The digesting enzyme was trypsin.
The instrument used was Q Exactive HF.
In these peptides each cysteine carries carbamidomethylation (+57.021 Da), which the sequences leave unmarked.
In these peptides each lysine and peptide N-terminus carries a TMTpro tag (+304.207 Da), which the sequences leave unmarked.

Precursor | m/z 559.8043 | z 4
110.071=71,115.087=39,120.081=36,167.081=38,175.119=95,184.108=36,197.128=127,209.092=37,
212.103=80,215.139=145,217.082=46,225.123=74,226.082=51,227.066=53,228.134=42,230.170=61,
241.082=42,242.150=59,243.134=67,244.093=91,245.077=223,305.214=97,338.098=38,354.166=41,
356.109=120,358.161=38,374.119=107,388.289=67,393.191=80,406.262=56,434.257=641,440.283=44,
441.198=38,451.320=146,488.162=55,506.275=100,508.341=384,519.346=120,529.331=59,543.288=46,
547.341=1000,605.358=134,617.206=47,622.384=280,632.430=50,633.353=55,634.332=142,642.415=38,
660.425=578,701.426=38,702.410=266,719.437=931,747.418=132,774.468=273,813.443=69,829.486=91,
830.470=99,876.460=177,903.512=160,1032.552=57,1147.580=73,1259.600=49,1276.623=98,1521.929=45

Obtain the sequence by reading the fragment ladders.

From precursor m/z 559.8043 and charge 4+, the neutral mass comes to 2235.188 Da.

y series, read from the C-terminus, starting from water plus a proton (19.018):
y1 451.320: +432.302 = K(+304.21)
y2 508.341: +57.021 = G
y3 622.384: +114.043 = N
y4 719.437: +97.053 = P
Taking the last y ion from MH+ leaves 1516.76 = a stretch that the mass alone does not identify

b-ion ladder, read starting at the N-terminus, from a single proton (1.007):
b1 434.257: +433.250 = E with the terminal +304.21
b2 547.341: +113.084 = L/I
b3 660.425: +113.084 = L/I
b4 774.468: +114.043 = N
b5 903.512: +129.044 = E
b6 1032.552: +129.040 = E
b7 1147.580: +115.028 = D
b8 1276.623: +129.043 = E

From b 1276.623, y 719.437 and the neutral mass: 241.14 = a gap that may be L/I + Q (this step gives no order)

Putting the steps together: ELLNEEDE{241.14}PNGK. This is not a full sequence. Read L as L or I.

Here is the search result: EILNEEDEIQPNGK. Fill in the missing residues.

241.14 = IQ (calculated 241.143)
Whole peptide: calculated 2235.188 Da, measured 2235.188.

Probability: 0.99
Marked peaks: int(PN-CO) 184.108 | int(PN) 212.103 | int(EI-CO) 215.139 | int(ED-CO) 217.082 | int(EI-H2O) 225.123 | int(NE-H2O) 226.082 | int(ED-H2O) 227.066 | int(LN) 228.134 | int(IQ) 242.150 | int(EI) 243.134 | int(NE) 244.093 | int(ED) 245.077 | intact tag 305.214 | int(EED-H2O) 356.109 | int(DEI) 358.161 | int(EED) 374.119 | a1+ 406.262 | b1+ 434.257 | y1+ 451.320 | int(NEED) 488.162 | y2+ 508.341 | a2+ 519.346 | b2-H2O+ 529.331 | b2+ 547.341 | y3-NH3+ 605.358 | y3+ 622.384 | a3+ 632.430 | b3-H2O+ 642.415 | b3+ 660.425 | y4-H2O+ 701.426 | y4-NH3+ 702.410 | y4+ 719.437 | b4+ 774.468 | y5-NH3+ 830.470 | b5+ 903.512 | b6+ 1032.552 | b7+ 1147.580 | b8-NH3+ 1259.600 | b8+ 1276.623